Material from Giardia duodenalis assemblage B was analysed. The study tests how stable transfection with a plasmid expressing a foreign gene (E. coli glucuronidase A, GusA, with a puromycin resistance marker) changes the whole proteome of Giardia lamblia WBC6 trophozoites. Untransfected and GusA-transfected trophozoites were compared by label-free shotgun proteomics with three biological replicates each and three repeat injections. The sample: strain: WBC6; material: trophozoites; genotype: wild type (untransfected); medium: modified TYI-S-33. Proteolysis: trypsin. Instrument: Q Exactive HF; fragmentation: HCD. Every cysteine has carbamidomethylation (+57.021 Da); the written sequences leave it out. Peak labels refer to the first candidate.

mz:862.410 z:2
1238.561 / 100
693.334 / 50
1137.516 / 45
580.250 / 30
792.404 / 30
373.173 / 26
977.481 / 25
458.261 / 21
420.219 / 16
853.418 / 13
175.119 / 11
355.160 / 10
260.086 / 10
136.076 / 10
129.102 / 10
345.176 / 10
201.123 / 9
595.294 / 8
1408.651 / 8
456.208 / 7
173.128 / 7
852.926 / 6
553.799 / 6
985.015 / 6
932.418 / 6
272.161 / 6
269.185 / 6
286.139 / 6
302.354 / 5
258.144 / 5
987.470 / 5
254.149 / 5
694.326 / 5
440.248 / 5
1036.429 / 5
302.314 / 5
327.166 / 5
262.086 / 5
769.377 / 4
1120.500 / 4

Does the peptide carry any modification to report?
None to report.

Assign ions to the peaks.
y11 1238.561, y6 693.334, y10 1137.516, y5 580.250, y7 792.404, b4 373.173, y9 977.481, y4 420.219, y1 175.119, b4-H2O 355.160, int. SDG 260.086, a4 345.176, b2 201.123, y13 1408.651, a2 173.128, b9 932.418, int. GIT 272.161, int. DGI 286.139, int. GIT-H2O 254.149, int. TC 262.086, y10-NH3 1120.500

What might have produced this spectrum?
LSDGITCNAVLCSGTR, very high

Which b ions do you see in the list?
b2, b4 and b9.